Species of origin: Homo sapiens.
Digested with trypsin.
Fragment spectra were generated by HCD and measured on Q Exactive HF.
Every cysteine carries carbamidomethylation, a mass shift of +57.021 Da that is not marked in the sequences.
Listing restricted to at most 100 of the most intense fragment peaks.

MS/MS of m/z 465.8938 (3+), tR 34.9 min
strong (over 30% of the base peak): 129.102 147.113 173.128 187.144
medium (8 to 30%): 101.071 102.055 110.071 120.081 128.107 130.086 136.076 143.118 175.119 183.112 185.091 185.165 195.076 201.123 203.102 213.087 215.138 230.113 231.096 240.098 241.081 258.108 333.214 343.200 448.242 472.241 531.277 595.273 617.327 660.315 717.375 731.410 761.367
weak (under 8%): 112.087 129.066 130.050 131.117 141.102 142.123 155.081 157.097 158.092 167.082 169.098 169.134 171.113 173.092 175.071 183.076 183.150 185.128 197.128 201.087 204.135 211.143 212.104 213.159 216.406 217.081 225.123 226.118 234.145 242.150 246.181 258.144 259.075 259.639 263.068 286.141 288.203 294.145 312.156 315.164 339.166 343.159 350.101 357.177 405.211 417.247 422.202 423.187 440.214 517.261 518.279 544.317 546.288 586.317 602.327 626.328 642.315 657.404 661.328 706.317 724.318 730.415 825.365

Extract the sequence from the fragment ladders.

With m/z 465.8938 and charge 3+, the precursor has a neutral mass of 1394.660 Da.

y-ion series, C-terminus onward, starting at 19.018 (water plus a proton):
y1 147.113: +128.095 = K
y2 246.181: +99.068 = V
y3 333.214: +87.033 = S
y4 448.242: +115.028 = D
y5 595.273: +147.031 = M(+15.99)
y6 724.318: +129.045 = E
y7 825.365: +101.047 = T
What remains between the final y ion and the whole peptide (MH+)? 570.30 = a gap, left open

b series, read from the N-terminus, starting from a proton (1.007):
b2 215.138: +214.131 = perhaps L/I + T (order unknown)
b3 343.200: +128.062 = Q
b4 472.241: +129.041 = E

b 472.241 plus y 825.365 differs from the neutral mass plus two protons by 99.07 = V

Result: [214.131 Da]QEVTEM[+15.9949]DSVK, incomplete where a mass is shown.

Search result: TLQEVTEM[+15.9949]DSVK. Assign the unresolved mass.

- TL: calculated 214.132, observed 214.131
Its calculated mass is 1394.660 Da, and the precursor gives 1394.660.

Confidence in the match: almost certain, 99%
Peak annotations: {"101.071": "Q immonium", "102.055": "E immonium", "129.102": "y1-H2O", "130.086": "y1-NH3", "147.113": "y1", "187.144": "a2", "197.128": "b2-H2O", "215.138": "b2", "246.181": "y2", "333.214": "y3", "339.166": "int(QEV-H2O)", "343.200": "b3", "350.101": "int(M[+15.9949]DS)", "357.177": "int(QEV)", "448.242": "y4", "472.241": "b4", "531.277": "y5-CH4SO", "595.273": "y5", "660.315": "y6-CH4SO", "724.318": "y6", "761.367": "y7-CH4SO", "825.365": "y7"}